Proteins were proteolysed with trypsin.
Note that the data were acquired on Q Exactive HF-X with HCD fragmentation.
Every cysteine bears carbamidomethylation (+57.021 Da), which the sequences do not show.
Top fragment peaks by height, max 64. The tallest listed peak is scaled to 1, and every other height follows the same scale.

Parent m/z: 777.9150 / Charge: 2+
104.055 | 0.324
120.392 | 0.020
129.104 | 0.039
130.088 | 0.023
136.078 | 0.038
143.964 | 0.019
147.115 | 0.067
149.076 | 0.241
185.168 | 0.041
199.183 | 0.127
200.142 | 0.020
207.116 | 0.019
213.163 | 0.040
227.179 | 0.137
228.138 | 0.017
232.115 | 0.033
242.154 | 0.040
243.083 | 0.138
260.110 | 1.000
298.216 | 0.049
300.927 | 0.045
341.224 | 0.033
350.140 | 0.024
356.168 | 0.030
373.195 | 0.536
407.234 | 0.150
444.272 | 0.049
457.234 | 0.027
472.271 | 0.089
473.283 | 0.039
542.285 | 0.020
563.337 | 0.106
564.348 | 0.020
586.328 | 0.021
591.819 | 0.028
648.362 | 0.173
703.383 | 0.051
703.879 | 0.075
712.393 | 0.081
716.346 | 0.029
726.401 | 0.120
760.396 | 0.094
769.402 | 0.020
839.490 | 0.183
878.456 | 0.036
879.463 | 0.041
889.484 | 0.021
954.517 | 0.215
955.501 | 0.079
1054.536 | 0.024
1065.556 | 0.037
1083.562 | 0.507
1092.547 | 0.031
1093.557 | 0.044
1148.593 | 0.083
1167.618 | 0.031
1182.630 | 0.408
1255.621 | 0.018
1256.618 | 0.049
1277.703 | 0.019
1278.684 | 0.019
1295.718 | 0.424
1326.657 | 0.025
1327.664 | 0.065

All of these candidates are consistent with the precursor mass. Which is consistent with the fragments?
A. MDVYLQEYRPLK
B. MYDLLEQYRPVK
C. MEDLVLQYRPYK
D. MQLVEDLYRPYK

Which one? D, MQLVEDLYRPYK. Matched b and y ions: 2 for A, 2 for B, 6 for C and 16 for D.

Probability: 0.99
Explained peaks:
147.115 → y1
407.234 → y3
563.337 → y4
726.401 → y5
839.490 → y6
954.517 → y7
1083.562 → y8
542.285 → y8(2+)
1182.630 → y9
591.819 → y9(2+)
1295.718 → y10
648.362 → y10(2+)
712.393 → y11(2+)
260.110 → b2
373.195 → b3
1148.593 → b9
129.104 → y1-H2O
130.088 → y1-NH3
1065.556 → y8-H2O
1277.703 → y10-H2O
1278.684 → y10-NH3
703.383 → y11-H2O(2+)
703.879 → y11-NH3(2+)
243.083 → b2-NH3
356.168 → b3-NH3
232.115 → a2
769.402 → p-NH3(2+)
185.168 → int LV-CO
213.163 → int LV
242.154 → int QL
341.224 → int QLV
457.234 → int LVED
104.055 → imm M
136.078 → imm Y